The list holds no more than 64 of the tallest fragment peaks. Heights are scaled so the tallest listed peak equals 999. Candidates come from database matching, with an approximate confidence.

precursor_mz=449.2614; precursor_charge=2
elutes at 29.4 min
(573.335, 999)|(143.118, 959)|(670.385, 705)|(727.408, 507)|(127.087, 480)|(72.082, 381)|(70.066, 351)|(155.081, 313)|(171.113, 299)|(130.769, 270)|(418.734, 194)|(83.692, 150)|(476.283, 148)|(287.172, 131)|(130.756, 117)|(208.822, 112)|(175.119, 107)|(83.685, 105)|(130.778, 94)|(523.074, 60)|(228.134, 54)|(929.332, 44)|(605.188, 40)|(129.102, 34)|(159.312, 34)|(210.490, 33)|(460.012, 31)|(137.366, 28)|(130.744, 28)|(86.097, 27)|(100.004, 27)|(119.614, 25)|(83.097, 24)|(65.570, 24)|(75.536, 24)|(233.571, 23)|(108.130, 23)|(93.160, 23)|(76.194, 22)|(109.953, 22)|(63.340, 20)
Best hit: AVGPPTTVR
Match confidence: 0.99
Modifications: none | Intensity explained: 77% | Backbone bonds with an ion: 5 of 8 | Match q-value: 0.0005 | Source protein: Extracellular sulfatase Sulf-1 (SULF1, Q8IWU6) | Protein positions: 605-613 | Observed mass: 896.508 Da
Assigned peaks: y5 (573.335) | a2 (143.118) | y6 (670.385) | y7 (727.408) | int GP-CO (127.087) | Imm-V (72.082) | Imm-P (70.066) | int GP (155.081) | b2 (171.113) | y4 (476.283) | y5++ (287.172) | y1 (175.119) | b3 (228.134)

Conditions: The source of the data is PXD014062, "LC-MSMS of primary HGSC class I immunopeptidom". The biological source of the sample is Homo sapiens. Tumor homogenized in CHAPS lysis buffer; MHC class I peptides immunoprecipitated with W6/32 antibody beads, dried; nano-LC C18 56-min gradient on Q Exactive HF, data-dependent top-20 MS/MS. Sample details: material: ovarian tumor tissue; clinical group: high-grade serous ovarian carcinoma; extract: MHC class I immunoprecipitated peptides (W6/32). Sample preparation did not include digestion with a protease. Source instrument: Q Exactive HF.